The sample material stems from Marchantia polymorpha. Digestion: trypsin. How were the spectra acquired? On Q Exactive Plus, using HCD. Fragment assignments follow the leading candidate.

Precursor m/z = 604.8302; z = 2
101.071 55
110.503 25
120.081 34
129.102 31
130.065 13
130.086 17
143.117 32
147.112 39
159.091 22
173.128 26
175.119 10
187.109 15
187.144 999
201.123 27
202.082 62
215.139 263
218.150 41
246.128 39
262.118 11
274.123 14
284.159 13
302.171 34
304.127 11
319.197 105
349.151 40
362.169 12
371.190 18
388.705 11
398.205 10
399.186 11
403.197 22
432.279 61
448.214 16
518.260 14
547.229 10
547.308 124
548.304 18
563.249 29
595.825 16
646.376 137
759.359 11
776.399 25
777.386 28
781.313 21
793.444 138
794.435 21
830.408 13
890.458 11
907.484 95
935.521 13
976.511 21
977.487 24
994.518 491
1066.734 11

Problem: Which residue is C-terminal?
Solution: Lysine (K)

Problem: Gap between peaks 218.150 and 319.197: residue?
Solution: The gap is 101.047, which matches threonine (T), residue mass 101.048.

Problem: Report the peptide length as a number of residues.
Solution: The peptide has 11 residues.

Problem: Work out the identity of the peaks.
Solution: 147.112 is y1 +K, 218.150 is y2 +A, 319.197 is y3 +T, 432.279 is y4 +I, 547.308 is y5 +D, 646.376 is y6 +V, 793.444 is y7 +F, 907.484 is y8 +N, 994.518 is y9 +S, 215.139 is b2 +TL, 302.171 is b3 +S, 890.458 is b8, 129.102 is y1-18, 130.086 is y1-17, 201.123 is y2-17, 976.511 is y9-18, 977.487 is y9-17, 284.159 is b3-18, 398.205 is b4-18, 399.186 is b4-17, 759.359 is b7-18, 187.144 is a2, 595.825 is precursor-18(2+), 202.082 is internal SN, 262.118 is internal NF, 349.151 is internal SNF, 362.169 is internal FVD, 120.081 is immonium F

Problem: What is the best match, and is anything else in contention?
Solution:
- TLSNFVDITAK 0.99

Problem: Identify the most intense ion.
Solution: m/z 187.144 is a2: the first 2 residues (TL), charge 1+, minus CO.

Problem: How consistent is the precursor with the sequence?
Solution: Computed m/z 604.8297, giving +0.8 ppm error.

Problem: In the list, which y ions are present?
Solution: y1, y2, y3, y4, y5, y6, y7, y8 and y9.